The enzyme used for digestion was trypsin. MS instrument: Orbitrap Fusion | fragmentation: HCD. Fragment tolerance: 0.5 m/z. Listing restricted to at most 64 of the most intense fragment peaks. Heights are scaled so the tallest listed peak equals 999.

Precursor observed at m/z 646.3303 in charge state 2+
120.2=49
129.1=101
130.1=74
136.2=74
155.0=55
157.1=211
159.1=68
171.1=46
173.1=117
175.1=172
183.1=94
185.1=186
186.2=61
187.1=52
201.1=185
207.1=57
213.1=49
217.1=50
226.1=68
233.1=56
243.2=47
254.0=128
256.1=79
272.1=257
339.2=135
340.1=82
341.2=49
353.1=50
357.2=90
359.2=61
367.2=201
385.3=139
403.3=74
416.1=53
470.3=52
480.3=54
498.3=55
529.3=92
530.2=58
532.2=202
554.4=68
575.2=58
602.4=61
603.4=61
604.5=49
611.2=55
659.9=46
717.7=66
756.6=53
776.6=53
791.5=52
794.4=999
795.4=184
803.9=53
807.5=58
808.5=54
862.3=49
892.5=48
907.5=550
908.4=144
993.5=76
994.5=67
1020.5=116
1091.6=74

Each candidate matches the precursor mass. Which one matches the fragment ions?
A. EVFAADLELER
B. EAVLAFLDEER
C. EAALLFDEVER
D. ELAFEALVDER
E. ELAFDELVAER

The answer is C, EAALLFDEVER. Count of matched b and y ions: 2 for A, 4 for B, 11 for C, 3 for D and 3 for E.

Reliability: 0.99
Fragment annotation: y(1) (175.1), y(3) (403.3), y(4) (532.2), y(6) (794.4), y(7) (907.5), y(8) (1020.5), y(9) (1091.6), b(2) (201.1), b(3) (272.1), b(4) (385.3), b(5) (498.3), y(1)-H2O (157.1), b(2)-H2O (183.1), b(3)-H2O (254.0), b(4)-H2O (367.2), b(5)-H2O (480.3), a(2) (173.1), a(4) (357.2), a(5) (470.3), imm(F) (120.2), y(6) isotope (795.4), y(7) isotope (908.4)